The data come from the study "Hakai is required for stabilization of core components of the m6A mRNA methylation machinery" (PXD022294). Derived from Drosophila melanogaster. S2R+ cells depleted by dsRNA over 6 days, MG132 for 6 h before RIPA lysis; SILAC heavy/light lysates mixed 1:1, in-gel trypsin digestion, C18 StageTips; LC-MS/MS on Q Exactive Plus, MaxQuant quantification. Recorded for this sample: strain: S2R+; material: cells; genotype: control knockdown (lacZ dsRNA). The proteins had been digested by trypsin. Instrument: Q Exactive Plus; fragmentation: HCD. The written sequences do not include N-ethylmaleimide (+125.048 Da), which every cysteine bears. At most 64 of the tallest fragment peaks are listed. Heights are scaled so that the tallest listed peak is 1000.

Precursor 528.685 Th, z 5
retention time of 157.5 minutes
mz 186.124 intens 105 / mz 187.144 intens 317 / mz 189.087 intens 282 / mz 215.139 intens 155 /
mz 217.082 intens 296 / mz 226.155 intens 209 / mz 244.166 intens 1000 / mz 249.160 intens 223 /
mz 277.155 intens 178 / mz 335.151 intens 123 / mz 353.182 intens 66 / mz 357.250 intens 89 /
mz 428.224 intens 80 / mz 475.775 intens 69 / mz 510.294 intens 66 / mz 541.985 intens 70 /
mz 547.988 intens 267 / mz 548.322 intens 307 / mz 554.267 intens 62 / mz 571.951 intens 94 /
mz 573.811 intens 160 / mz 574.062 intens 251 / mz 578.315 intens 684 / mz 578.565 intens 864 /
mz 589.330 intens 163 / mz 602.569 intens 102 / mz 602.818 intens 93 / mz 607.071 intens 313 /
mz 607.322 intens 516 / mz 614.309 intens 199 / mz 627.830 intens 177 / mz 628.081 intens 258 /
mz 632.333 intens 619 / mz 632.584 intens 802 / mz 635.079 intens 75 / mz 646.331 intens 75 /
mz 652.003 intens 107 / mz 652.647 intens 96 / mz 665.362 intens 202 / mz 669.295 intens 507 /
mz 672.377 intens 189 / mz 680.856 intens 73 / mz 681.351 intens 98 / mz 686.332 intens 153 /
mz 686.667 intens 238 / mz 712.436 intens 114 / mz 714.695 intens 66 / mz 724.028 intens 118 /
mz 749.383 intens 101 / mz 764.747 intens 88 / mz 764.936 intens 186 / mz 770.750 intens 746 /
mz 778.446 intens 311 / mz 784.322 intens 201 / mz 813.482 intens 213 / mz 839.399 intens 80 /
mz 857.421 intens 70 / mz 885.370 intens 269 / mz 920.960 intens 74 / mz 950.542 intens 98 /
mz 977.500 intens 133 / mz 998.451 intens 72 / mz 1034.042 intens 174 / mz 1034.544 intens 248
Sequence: ITDPNRGEDIGKFFVHTNQLLPK
P(correct): 99%
Next best: none in contention
Modifications: none
Share of listed intensity explained: 33%
Source protein: Tripeptidyl-peptidase 2 (TppII, Q9V6K1)
Protein positions: 790-812
Taxon: Drosophila melanogaster
Peak labels:
mz 186.124 intens 105 <?> / mz 187.144 intens 317 <a2> / mz 189.087 intens 282 <?> / mz 215.139 intens 155 <b2> /
mz 217.082 intens 296 <?> / mz 226.155 intens 209 <y2-H2O> / mz 244.166 intens 1000 <y2> / mz 249.160 intens 223 <?> /
mz 277.155 intens 178 <?> / mz 335.151 intens 123 <?> / mz 353.182 intens 66 <?> / mz 357.250 intens 89 <y3> /
mz 428.224 intens 80 <?> / mz 475.775 intens 69 <y8(2+)> / mz 510.294 intens 66 <y13(3+)> / mz 541.985 intens 70 <?> /
mz 547.988 intens 267 <y14(3+)> / mz 548.322 intens 307 <y14(3+) 13C> / mz 554.267 intens 62 <int PNRGE> / mz 571.951 intens 94 <?> /
mz 573.811 intens 160 <?> / mz 574.062 intens 251 <?> / mz 578.315 intens 684 <?> / mz 578.565 intens 864 <?> /
mz 589.330 intens 163 <?> / mz 602.569 intens 102 <?> / mz 602.818 intens 93 <?> / mz 607.071 intens 313 <?> /
mz 607.322 intens 516 <?> / mz 614.309 intens 199 <?> / mz 627.830 intens 177 <?> / mz 628.081 intens 258 <?> /
mz 632.333 intens 619 <?> / mz 632.584 intens 802 <?> / mz 635.079 intens 75 <?> / mz 646.331 intens 75 <?> /
mz 652.003 intens 107 <?> / mz 652.647 intens 96 <?> / mz 665.362 intens 202 <?> / mz 669.295 intens 507 <int PNRGED> /
mz 672.377 intens 189 <y11(2+)> / mz 680.856 intens 73 <?> / mz 681.351 intens 98 <?> / mz 686.332 intens 153 <?> /
mz 686.667 intens 238 <?> / mz 712.436 intens 114 <y6> / mz 714.695 intens 66 <?> / mz 724.028 intens 118 <b19(3+)> /
mz 749.383 intens 101 <?> / mz 764.747 intens 88 <?> / mz 764.936 intens 186 <y13(2+)> / mz 770.750 intens 746 <y20(3+)> /
mz 778.446 intens 311 <?> / mz 784.322 intens 201 <?> / mz 813.482 intens 213 <y7> / mz 839.399 intens 80 <?> /
mz 857.421 intens 70 <?> / mz 885.370 intens 269 <?> / mz 920.960 intens 74 <?> / mz 950.542 intens 98 <y8> /
mz 977.500 intens 133 <?> / mz 998.451 intens 72 <b9> / mz 1034.042 intens 174 <?> / mz 1034.544 intens 248 <?>